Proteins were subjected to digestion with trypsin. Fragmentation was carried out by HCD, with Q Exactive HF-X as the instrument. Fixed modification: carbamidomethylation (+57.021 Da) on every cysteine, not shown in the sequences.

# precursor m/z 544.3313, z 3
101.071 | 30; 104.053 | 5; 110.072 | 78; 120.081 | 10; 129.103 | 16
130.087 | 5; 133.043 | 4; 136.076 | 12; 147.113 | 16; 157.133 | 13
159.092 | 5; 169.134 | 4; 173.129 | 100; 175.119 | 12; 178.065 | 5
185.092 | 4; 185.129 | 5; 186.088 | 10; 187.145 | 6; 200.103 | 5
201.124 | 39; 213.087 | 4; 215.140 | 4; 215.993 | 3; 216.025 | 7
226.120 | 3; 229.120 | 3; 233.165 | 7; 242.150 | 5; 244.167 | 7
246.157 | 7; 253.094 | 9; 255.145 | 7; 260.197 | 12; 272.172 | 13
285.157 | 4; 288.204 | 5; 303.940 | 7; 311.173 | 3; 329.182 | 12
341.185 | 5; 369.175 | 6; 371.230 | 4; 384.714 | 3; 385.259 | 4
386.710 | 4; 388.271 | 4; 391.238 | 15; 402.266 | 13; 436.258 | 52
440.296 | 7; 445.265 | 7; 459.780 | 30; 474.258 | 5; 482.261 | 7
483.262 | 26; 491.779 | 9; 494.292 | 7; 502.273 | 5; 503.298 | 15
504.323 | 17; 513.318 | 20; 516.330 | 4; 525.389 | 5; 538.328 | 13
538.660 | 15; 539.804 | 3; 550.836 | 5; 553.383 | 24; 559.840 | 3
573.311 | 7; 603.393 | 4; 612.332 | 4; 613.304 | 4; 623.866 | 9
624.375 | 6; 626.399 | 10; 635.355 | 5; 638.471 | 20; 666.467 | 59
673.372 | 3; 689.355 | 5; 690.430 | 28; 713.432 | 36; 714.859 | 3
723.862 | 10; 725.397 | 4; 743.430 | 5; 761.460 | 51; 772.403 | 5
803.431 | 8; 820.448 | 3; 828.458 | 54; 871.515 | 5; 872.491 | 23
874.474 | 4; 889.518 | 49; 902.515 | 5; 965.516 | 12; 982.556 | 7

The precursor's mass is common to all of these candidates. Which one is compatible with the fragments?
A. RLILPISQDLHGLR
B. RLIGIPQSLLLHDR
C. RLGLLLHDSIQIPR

C fits best.

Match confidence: 99%
Annotated peaks: 110.072 = imm H, 666.467 = b6, 828.458 = y7, 713.432 = y6, 459.780 = b8 2+, 101.071 = imm Q, 483.262 = y8 2+, 553.383 = b5, 513.318 = y4, 638.471 = a6, 503.298 = b9 2+, 538.660 = prec-NH3 3+, 402.266 = b7 2+, 272.172 = y2, 538.328 = prec-H2O 3+, 175.119 = y1, 965.516 = y8, 626.399 = y5, 623.866 = b11 2+, 255.145 = y2-NH3, 440.296 = b4, 494.292 = b9-H2O 2+, 525.389 = a5, 474.258 = y8-H2O 2+, 550.836 = b10-H2O 2+, 385.259 = y3, 559.840 = b10 2+, 539.804 = y9 2+
Likely also present: SLQASVLMIK/2 at m/z 545.32, with 147.113 = y1, 201.124 = b2, 260.197 = y2, 329.182 = b3, 391.238 = y3, 504.323 = y4, 603.393 = y5, 761.460 = y7, 889.518 = y8